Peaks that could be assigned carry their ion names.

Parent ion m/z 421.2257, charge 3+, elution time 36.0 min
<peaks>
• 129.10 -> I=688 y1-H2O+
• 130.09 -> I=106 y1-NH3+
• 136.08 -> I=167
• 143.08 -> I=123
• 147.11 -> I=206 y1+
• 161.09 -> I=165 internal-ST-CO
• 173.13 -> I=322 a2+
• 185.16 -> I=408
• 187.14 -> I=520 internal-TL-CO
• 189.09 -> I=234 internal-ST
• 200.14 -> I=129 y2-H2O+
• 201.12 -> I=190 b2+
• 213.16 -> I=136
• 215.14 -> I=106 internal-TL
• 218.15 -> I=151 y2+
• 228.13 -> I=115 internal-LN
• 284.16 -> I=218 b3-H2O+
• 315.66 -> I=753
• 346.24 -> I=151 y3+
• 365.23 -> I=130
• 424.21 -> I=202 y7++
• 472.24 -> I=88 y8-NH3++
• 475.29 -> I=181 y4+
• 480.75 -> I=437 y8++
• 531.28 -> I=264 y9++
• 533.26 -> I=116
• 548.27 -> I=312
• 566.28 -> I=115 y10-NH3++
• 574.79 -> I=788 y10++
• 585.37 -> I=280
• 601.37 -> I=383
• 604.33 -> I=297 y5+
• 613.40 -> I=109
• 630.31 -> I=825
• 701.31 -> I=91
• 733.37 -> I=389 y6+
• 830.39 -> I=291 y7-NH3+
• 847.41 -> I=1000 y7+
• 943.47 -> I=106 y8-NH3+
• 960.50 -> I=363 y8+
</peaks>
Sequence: ISTLNEEEKAK, 0.99
Modified residues: none
Chemical formula: C53H92N14O21
Theoretical neutral mass: 1260.6561 Da
Precursor error: -0.7 ppm
Matched intensity: 67%
Protein match: threonine ammonia-lyase (ilvA, A0ABV1DEB0)
Position in protein: 61-71
Observed mass: 1260.655 Da

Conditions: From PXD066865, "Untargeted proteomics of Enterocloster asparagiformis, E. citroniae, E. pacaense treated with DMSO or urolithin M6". Conditions of this sample: material: cell lysate; treatment: vehicle (DMSO); time: 4 h. The proteins were cleaved with trypsin. Recorded on Orbitrap Fusion.